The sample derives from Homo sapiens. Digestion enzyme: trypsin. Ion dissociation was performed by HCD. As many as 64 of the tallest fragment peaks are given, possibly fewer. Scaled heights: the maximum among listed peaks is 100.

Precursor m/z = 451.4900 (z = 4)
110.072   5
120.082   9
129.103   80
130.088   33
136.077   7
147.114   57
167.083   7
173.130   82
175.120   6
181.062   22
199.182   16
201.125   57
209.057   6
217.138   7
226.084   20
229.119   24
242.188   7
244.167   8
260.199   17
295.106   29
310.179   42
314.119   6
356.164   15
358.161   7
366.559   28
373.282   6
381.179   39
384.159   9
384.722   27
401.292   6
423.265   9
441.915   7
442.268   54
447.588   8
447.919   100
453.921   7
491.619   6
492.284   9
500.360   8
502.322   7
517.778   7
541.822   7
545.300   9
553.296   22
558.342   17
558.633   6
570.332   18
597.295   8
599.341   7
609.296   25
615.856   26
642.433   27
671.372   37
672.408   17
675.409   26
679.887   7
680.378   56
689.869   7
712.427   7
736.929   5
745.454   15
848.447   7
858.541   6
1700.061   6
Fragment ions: y(1)-H2O (129.103), y(1)-NH3 (130.088), y(1) (147.114), b(2)-H2O (226.084), y(2)-H2O (242.188), y(2) (260.199), y(3) (373.282), y(11)+++ (453.921), y(12)+++ (491.619), y(4) (502.322), y(9)++ (558.342), y(5)-H2O (599.341), y(10)++ (615.856), y(11)-H2O++ (671.372), y(11)++ (680.378), y(12)++ (736.929), y(6) (745.454), y(7) (858.541)
Peptide candidates:
#1 ENSLEN[Deamidated]EKLKDELLK (90%)
Precursor error: -0.0 ppm | Intensity explained: 32% | Species: Homo sapiens